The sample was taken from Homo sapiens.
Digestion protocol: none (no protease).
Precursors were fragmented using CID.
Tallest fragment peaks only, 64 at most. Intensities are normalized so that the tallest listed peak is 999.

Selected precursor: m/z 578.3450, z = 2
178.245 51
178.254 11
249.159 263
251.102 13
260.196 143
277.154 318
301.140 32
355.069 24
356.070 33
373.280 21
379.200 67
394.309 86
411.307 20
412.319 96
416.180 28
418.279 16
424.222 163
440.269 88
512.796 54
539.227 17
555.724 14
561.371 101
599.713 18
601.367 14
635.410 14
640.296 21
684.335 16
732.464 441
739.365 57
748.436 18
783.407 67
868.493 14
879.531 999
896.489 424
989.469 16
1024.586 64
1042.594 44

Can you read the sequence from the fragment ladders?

The neutral mass calculated from the precursor m/z 578.3450 and charge 2+ is 1154.675 Da.

y series read C-terminus first; origin at water plus a proton (19.018):
y2 260.196: +241.178 = a gap that fits K + L/I (order open)
y3 373.280: +113.084 = L/I
y5 635.410: +262.130 = a gap that fits V + Y (order open)
y6 732.464: +97.054 = P
y7 879.531: +147.067 = F
y8 1042.594: +163.063 = Y
Interval from the last y ion to the full peptide (MH+): 113.09 = L/I

b series, read from the N-terminus, beginning at a proton (1.007):
b2 277.154: +276.147 = a gap that fits L/I + Y (order open)
b3 424.222: +147.068 = F
b5 684.335: +260.113 = a gap that fits L/I + M(+15.99), or P + Y (order open)
b6 783.407: +99.072 = V
b7 896.489: +113.082 = L/I
b8 1024.586: +128.097 = K
The last b ion falls 113.09 short of MH+ minus water, which corresponds to L/I

Joining the ladders at b 684.335 and y 635.410: 163.05 = Y

IYFPYVLKI matches; calculated mass 1154.674 Da. The masses do not tell L from I, so that choice is not read from the ladders.

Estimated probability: 99%
Assigned peaks: a2 249.159 | y2 260.196 | b2 277.154 | y3 373.280 | b3 424.222 | y7^2+ 440.269 | b8^2+ 512.796 | int(PYVLK) 601.367 | y5 635.410 | b5 684.335 | y6 732.464 | b6 783.407 | a7 868.493 | y7 879.531 | b7 896.489 | b8 1024.586 | y8 1042.594